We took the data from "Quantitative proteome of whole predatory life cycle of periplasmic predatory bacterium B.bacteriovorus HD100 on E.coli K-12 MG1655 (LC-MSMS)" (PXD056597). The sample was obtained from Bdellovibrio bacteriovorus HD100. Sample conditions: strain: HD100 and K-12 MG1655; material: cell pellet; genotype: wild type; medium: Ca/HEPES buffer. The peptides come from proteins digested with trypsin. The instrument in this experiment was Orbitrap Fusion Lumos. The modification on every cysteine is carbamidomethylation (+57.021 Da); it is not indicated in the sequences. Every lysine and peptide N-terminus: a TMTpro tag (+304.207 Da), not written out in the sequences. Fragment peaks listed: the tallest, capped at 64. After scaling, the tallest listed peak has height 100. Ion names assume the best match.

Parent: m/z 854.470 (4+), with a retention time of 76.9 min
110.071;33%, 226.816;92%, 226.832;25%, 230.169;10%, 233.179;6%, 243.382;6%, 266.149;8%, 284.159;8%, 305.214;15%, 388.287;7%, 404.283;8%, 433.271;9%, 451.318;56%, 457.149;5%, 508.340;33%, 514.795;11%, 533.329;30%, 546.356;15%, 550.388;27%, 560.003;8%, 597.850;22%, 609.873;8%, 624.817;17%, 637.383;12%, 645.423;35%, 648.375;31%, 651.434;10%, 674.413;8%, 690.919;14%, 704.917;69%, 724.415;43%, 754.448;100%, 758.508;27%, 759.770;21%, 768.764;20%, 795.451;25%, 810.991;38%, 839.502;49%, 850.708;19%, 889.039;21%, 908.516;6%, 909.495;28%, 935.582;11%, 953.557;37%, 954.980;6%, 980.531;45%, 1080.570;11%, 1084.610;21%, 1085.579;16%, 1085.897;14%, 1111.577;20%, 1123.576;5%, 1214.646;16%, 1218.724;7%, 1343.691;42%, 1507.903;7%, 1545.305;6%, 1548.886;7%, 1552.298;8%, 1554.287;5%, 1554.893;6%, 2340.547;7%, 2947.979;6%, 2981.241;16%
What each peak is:
* 451.318 = y1
* 508.340 = y2
* 637.383 = y3
* 724.415 = y4
* 795.451 = y5
* 909.495 = y6
* 980.531 = y7
* 1111.577 = y8
* 624.817 = y9^2
* 404.283 = b1
* 533.329 = b4^2
* 597.850 = b5^2
* 648.375 = b6^2
* 704.917 = b7^2
* 1507.903 = b8
* 754.448 = b8^2
* 810.991 = b9^2
* 839.502 = b10^2
* 889.039 = b11^2
* 953.557 = b12^2
* 768.764 = b15^3
* 110.071 = Imm-H
* 305.214 = intact tag
First choice: VKNDETLVLGVEFNHMANASEGK
Estimated confidence: 0.99
PTMs: only the fixed ones
Chemical formula: C131[13C]21H247N33[15N]6O46S
Theoretical neutral mass: 3413.8435 Da
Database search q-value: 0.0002
Protein's organism: Bdellovibrio bacteriovorus
Observed mass: 3413.851 Da
Order not fixed by the main ion series: K2-D4, F13-N14